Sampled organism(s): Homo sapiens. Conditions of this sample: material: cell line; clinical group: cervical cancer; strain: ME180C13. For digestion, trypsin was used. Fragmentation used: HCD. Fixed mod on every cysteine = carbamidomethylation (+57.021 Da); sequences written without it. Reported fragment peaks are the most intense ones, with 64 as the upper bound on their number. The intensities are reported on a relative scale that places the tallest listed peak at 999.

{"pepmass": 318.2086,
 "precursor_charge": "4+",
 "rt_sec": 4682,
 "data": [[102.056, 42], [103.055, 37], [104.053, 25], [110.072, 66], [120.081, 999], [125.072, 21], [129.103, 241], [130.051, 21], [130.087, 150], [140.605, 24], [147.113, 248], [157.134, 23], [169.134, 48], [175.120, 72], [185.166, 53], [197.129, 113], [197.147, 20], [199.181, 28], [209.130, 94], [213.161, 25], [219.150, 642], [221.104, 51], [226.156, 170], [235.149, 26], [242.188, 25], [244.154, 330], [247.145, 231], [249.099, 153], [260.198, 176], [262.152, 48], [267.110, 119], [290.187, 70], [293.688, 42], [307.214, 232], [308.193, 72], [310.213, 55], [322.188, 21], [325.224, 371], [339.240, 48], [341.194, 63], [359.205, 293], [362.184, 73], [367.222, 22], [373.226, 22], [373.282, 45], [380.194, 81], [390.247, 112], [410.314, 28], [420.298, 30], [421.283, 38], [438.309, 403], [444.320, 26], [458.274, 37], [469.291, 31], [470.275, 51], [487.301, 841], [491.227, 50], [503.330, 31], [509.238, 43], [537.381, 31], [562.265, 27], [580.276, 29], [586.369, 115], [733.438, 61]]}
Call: KPVIVFVPSRK (prob. 99%)
Modified residues: none | Elemental formula: C61H104N16O13 | Monoisotopic mass: 1268.7969 Da | Error: +6.6 ppm | Bonds covered: 8 of 10 | From protein: U5 small nuclear ribonucleoprotein 200 kDa helicase (SNRNP200, O75643) | Location: 1557-1567 | Stretches of unproven order: K1-P2, S9-R10
Peak assignments: imm. F 120.081, y1-H2O 129.103, y1-NH3 130.087, y1 147.113, int. PV-CO 169.134, int. VI-CO 185.166, int. PV 197.129, b2-NH3 209.130, int. VI 213.161, int. VF-CO 219.150, b2 226.156, y4-H2O 2+ 235.149, y4 2+ 244.154, int. VF 247.145, y5 2+ 293.688, b3-H2O 307.214, int. PVI 310.213, b3 325.224, int. PSR 341.194, y6 2+ 367.222, y3 390.247, a4 410.314, b4-H2O 420.298, b4-NH3 421.283, b4 438.309, y4-H2O 469.291, y4-NH3 470.275, y4 487.301, b5 537.381, y5 586.369, y6 733.438